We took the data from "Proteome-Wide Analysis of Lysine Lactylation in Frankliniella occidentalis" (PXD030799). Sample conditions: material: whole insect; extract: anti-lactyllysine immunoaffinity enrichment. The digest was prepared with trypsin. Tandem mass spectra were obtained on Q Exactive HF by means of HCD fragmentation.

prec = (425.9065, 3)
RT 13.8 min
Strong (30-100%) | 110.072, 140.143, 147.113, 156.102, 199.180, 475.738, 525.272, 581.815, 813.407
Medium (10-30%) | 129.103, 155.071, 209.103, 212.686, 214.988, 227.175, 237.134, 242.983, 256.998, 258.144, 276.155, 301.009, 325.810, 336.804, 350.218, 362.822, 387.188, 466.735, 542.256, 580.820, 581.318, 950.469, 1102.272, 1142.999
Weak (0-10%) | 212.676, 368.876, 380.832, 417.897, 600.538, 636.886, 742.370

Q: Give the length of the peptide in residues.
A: 10 amino acid residues.

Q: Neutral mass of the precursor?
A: 1274.698 Da [(m/z − 1.00728) × 3].

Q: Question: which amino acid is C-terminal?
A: Lysine, written K.

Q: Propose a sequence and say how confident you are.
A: {"LLVHAK(lac)HEEK": "good"}

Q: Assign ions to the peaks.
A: 147.113: y1 | 276.155: y2 | 542.256: y4 | 742.370: y5 | 813.407: y6 | 950.469: y7 | 475.738: y7^2 | 525.272: y8^2 | 581.815: y9^2 | 227.175: b2 | 129.103: y1-H2O | 258.144: y2-H2O | 387.188: y3-H2O | 466.735: y7-H2O^2 | 199.180: a2 | 209.103: internal HA | 237.134: internal VH | 350.218: internal LVH | 110.072: immonium H

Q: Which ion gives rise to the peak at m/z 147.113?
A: The ion y1 accounts for m/z 147.113: the last residue (K), charge 1+.

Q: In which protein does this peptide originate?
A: Alpha-crystallin B chain isoform X2 (LOC113212998, A0A6J1T270, Frankliniella occidentalis), residues 178 to 187 (shared; other genes: 1).

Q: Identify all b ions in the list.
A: b2.

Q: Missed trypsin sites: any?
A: Missed cleavages: none.